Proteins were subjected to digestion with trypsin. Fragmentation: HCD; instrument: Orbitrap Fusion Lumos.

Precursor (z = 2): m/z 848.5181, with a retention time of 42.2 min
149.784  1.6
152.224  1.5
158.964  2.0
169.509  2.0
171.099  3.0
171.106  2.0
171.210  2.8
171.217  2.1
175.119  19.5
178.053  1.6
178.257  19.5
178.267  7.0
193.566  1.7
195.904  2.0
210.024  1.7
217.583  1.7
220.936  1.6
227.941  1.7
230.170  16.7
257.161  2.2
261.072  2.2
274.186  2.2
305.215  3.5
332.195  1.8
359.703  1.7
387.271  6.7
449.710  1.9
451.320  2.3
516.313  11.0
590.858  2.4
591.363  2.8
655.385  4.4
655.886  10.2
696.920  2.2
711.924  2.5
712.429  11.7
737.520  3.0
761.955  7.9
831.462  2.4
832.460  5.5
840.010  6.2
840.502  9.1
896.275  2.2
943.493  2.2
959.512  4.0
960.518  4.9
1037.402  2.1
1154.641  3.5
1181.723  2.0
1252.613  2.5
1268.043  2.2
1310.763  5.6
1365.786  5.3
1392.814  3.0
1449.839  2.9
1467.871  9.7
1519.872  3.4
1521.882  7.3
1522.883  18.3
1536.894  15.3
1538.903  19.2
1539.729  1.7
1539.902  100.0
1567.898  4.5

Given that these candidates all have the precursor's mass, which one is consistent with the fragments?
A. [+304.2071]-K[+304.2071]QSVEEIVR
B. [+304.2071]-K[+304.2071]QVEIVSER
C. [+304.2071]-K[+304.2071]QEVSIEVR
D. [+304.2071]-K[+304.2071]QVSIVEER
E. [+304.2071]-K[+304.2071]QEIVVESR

Answer: A

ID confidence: almost certain, 99%
Annotation:
y1 175.119
y4 516.313
y3 387.271
prec-NH3++ 840.010
b6++ 655.385
y8 959.512
intact tag 305.215
b1 737.520
b5++ M+1 591.363
b7++ 711.924
y7 831.462
b5++ 590.858
y2-NH3 257.161
y2 274.186